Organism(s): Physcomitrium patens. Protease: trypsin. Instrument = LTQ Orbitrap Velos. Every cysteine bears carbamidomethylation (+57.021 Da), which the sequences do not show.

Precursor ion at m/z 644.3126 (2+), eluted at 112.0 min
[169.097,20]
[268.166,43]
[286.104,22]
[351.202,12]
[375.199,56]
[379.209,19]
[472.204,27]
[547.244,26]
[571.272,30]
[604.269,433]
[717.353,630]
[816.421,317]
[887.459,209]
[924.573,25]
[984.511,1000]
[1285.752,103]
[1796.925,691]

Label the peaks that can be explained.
{"y3 +ARE": 375.199, "y5 +GD": 547.244, "y6 +G": 604.269, "y7 +I": 717.353, "y8 +V": 816.421, "y9 +A": 887.459, "y10 +P": 984.511, "b5": 472.204, "b6 +V": 571.272, "b3-H2O": 286.104, "internal PA": 169.097, "internal PAV": 268.166}

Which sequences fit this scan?
SSEPAVIGGDARE (0.99)

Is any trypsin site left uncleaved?
1, after R12.

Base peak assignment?
m/z 984.511 is labelled y10, which refers to the last 10 residues (PAVIGGDARE), charge 1+.

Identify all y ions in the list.
y3, y5, y6, y7, y8, y9 and y10.